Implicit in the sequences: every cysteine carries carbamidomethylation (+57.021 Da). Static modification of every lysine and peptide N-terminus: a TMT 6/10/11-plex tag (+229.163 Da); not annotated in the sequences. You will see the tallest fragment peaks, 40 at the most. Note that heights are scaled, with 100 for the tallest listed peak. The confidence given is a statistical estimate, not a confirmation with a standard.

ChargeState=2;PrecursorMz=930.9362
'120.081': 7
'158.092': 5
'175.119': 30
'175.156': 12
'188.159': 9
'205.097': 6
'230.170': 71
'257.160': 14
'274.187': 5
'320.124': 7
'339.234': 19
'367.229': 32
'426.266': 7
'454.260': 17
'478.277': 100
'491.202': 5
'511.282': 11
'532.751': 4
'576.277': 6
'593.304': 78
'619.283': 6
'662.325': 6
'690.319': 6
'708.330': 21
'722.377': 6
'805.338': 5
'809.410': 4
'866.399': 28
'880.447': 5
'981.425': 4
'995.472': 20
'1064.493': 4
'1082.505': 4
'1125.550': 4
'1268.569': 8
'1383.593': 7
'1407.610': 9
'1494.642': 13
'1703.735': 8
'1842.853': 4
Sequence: HSGPNSADSAN(deam)DGFVR
Confidence: 0.99
Mods: deamidation on N11 | Monoisotopic mass: 1859.8601 Da | Share of listed intensity explained: 90% | Bonds covered: 13 of 15 | From protein: Heterogeneous nuclear ribonucleoprotein F (Hnrnpf, Q9Z2X1) | Position in protein: 99-114 | Observed mass: 1859.858 Da | Stretches of unproven order: P4-N5, G13-F14
Fragment annotation:
'120.081': 7 immonium F
'158.092': 5 y_1-NH3
'175.119': 30 y_1
'175.156': 12 ?
'188.159': 9 ?
'205.097': 6 int(GF)
'230.170': 71 intact tag
'257.160': 14 y_2-NH3
'274.187': 5 y_2
'320.124': 7 int(DGF)
'339.234': 19 a_1
'367.229': 32 b_1
'426.266': 7 a_2
'454.260': 17 b_2
'478.277': 100 y_4
'491.202': 5 ?
'511.282': 11 b_3
'532.751': 4 b_9-H2O²⁺
'576.277': 6 y_5-NH3
'593.304': 78 y_5
'619.283': 6 ?
'662.325': 6 ?
'690.319': 6 y_6-H2O
'708.330': 21 y_6
'722.377': 6 b_5
'805.338': 5 ?
'809.410': 4 b_6
'866.399': 28 y_8
'880.447': 5 b_7
'981.425': 4 y_9
'995.472': 20 b_8
'1064.493': 4 b_9-H2O
'1082.505': 4 b_9
'1125.550': 4 ?
'1268.569': 8 b_11
'1383.593': 7 b_12
'1407.610': 9 y_14
'1494.642': 13 y_15
'1703.735': 8 ?
'1842.853': 4 ?

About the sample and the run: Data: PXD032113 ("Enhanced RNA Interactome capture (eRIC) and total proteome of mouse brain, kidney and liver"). Sample origin: Mus musculus. Experimental condition: strain: C57BL/6J; genotype: wild type. Digested with trypsin. Instrument of acquisition: Orbitrap Fusion Lumos.